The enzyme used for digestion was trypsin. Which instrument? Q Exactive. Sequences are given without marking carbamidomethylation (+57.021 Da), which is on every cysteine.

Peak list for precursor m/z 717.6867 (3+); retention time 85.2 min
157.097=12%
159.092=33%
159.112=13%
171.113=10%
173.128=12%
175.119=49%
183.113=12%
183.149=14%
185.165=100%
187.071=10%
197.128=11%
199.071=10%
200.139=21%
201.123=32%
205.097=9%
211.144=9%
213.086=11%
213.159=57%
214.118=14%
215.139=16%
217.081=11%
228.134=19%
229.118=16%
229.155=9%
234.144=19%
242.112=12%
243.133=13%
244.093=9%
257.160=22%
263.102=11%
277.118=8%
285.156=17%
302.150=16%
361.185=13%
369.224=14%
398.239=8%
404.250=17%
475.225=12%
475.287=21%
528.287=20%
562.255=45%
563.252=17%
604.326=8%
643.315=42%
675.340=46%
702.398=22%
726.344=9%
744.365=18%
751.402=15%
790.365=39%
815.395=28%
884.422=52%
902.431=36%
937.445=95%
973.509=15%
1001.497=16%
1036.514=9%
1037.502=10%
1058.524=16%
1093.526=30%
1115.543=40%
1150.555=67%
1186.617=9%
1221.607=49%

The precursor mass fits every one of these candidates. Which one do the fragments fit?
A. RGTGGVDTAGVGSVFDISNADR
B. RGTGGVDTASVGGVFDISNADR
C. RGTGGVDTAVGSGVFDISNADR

B, which is RGTGGVDTASVGGVFDISNADR.

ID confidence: near certain, 99%
Fragment assignments: 937.445 y8, 1150.555 y11, 884.422 b10-18, 175.119 y1, 675.340 y6, 562.255 y5, 643.315 b7, 1115.543 b13, 790.365 y7, 902.431 b10, 201.123 internal IS, 1093.526 y10, 815.395 b9, 528.287 b6, 744.365 b8, 1058.524 b12, 1001.497 b11, 229.118 internal DI, 973.509 a11, 214.118 internal GGV, 361.185 y3, 157.097 internal GV, 475.225 y4, 183.113 internal IS-18, 173.128 internal IS-28, 263.102 internal FD, 217.081 internal DT, 187.071 internal AD, 199.071 internal DT-18, 1036.514 y9, 726.344 b8-18